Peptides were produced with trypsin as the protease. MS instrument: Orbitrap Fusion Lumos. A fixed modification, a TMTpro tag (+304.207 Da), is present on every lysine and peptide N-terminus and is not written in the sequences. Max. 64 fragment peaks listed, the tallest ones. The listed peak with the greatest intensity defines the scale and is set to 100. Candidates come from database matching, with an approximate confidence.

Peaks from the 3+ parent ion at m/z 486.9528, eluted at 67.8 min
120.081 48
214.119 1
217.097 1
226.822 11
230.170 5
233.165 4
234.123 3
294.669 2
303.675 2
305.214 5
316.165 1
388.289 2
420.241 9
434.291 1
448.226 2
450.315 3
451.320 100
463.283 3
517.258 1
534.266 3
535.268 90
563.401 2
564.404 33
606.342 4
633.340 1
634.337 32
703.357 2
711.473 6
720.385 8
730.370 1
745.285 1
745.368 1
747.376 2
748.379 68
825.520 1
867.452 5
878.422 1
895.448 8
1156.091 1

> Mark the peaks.
451.320 y1 +K, 564.404 y2 +L, 711.473 y3 +F, 825.520 y4 +N, 420.241 b1 +D, 535.268 b2 +D, 634.337 b3 +V, 748.379 b4 +N, 895.448 b5 +F, 434.291 y1-NH3, 517.258 b2-H2O, 730.370 b4-H2O, 878.422 b5-NH3, 606.342 a3, 720.385 a4, 867.452 a5, 214.119 int VN, 120.081 immonium F, 305.214 cleaved tag

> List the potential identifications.
1. DDVNFLK (near certain)

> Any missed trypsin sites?
No.

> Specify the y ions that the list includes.
y1, y2, y3 and y4.

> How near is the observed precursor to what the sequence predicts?
The m/z should be 486.9531 in theory, so the error is -0.7 ppm.